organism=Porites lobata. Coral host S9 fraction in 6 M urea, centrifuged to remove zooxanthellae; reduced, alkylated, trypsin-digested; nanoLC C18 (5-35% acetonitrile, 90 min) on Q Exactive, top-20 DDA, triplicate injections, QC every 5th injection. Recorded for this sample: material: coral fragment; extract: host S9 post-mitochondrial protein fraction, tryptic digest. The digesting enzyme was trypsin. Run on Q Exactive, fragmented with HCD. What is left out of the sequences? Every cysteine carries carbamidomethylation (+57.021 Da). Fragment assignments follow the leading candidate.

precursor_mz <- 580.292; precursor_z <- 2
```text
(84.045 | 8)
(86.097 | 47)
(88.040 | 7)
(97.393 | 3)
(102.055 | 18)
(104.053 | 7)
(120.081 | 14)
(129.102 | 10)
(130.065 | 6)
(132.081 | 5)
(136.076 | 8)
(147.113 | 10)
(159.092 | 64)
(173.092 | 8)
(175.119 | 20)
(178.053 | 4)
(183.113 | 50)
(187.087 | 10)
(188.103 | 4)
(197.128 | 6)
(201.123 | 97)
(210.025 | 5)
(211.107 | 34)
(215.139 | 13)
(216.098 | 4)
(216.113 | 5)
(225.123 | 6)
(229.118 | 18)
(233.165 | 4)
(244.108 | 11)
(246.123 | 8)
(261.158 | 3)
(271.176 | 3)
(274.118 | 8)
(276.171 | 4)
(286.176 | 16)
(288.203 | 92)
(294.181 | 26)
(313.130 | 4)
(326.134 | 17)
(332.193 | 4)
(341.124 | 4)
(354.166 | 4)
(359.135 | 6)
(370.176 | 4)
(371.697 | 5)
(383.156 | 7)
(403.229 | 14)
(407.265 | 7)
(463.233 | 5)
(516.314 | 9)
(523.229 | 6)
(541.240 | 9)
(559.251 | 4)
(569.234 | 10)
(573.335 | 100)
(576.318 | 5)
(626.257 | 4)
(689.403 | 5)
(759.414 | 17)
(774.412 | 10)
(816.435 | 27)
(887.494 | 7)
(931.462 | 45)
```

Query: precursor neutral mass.
Using (m/z − 1.00728) × 2, the mass is 1158.569 Da.

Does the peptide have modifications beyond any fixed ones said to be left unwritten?
No, none to report.

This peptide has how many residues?
10 residues.

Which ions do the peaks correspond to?
- imm(E-H2O), 84.045
- imm(L/I), 86.097
- imm(D), 88.040
- a1, 102.055
- imm(W), 159.092
- y1, 175.119
- a2, 201.123
- b2-H2O, 211.107
- int GW-CO, 216.113
- b2, 229.118
- int GW, 244.108
- y2-NH3, 271.176
- y2, 288.203
- b3-H2O, 326.134
- int DGW, 359.135
- y6-NH3^2, 371.697
- b4-H2O, 383.156
- y3, 403.229
- y4, 516.314
- b5-H2O, 569.234
- y5, 573.335
- b6-H2O, 626.257
- y6, 759.414
- y7, 816.435
- y8, 931.462

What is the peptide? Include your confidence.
{"EVDGWGLDLR": "99%"}

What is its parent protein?
Sulfatase N-terminal domain-containing protein (PLOB_00043417, A0ABN8PGX6), residues 128 to 137.

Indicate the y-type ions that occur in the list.
y1, y2, y3, y4, y5, y6, y7 and y8.